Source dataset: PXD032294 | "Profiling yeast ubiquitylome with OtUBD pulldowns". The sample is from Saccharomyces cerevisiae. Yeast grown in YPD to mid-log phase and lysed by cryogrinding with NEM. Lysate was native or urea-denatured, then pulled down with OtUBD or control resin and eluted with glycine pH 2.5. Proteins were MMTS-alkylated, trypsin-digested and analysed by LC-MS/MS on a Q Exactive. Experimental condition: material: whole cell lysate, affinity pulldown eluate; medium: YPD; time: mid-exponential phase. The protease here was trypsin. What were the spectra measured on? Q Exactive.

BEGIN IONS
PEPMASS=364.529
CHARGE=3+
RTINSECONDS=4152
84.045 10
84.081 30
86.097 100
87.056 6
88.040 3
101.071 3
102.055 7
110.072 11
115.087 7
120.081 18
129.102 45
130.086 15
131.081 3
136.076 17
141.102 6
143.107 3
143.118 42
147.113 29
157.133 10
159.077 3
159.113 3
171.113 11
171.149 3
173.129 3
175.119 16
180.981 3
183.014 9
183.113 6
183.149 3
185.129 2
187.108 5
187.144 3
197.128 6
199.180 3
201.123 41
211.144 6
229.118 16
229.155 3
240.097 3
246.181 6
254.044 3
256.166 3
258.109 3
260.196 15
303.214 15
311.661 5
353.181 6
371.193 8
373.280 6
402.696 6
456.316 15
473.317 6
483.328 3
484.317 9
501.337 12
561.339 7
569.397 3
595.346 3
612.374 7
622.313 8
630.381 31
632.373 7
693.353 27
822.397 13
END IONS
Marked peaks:
mz,ion
175.119,y(1) +R
303.214,y(2) +K
473.317,y(4) +GL
622.313,y(5) +C(+45.99)
311.661,y(5)²⁺
693.353,y(6) +A
822.397,y(7) +E
171.113,b(2) +AV
402.696,y(7)-H2O²⁺
143.118,a(2)
84.045,imm. E-H2O
84.081,imm. K-NH3
86.097,imm. L/I
102.055,imm. E
Likeliest peptide: AVVEAC(+45.99)GLKR
Match probability: 99%
Modifications: methylthio (MMTS) blocking on C6
Bond coverage: 7 of 9
Protein match: ATP-dependent bile acid permease (YBT1, P32386)
Organism: Saccharomyces cerevisiae
Order taken from the database: A1-V2, G7-L8